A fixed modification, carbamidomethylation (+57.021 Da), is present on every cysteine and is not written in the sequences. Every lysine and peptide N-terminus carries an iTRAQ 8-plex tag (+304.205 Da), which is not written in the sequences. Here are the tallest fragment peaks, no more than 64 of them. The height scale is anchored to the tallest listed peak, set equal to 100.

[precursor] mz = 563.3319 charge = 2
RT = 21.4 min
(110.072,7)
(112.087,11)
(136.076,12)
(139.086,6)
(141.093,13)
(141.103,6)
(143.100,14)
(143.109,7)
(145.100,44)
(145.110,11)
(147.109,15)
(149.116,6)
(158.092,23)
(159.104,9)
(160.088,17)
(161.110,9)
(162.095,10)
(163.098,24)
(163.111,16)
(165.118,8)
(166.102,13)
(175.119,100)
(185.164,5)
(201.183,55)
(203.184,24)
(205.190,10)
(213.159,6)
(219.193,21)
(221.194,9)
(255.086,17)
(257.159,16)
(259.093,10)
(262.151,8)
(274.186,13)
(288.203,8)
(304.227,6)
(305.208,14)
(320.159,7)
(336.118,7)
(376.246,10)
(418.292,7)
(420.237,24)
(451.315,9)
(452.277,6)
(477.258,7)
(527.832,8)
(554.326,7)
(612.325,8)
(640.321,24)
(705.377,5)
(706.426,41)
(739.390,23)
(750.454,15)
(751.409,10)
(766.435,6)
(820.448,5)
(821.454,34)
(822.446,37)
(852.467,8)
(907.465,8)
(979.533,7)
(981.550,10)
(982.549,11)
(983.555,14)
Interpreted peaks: immonium R-NH3 = 112.087; immonium Y = 136.076; y1-NH3 = 158.092; y1 = 175.119; y2-NH3 = 257.159; y2 = 274.186; internal GYV = 320.159; b1 = 420.237; b2 = 477.258; prec-H2O²⁺ = 554.326; a3 = 612.325; b3 = 640.321; y6 = 706.426; b4 = 739.390; b5 = 852.467
Call: DGYVLVR
P(correct): 0.99
Mods: only the fixed ones
Chemical formula: C44[13C]7H84N13[15N]O14
Calculated mass: 1124.6497 Da
Precursor error: -0.4 ppm
Share of listed intensity explained: 34%
Cleavages seen: 6 of 6
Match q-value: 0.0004
Organism: Microcystis aeruginosa
Measured neutral mass: 1124.649 Da

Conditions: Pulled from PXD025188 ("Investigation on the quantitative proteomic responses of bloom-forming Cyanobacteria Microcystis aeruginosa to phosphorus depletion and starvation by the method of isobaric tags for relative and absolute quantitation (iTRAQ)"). organism=Microcystis aeruginosa. The peptides come from proteins digested with trypsin. The peptide ions were fragmented by HCD; the mass spectrometer was Q Exactive HF.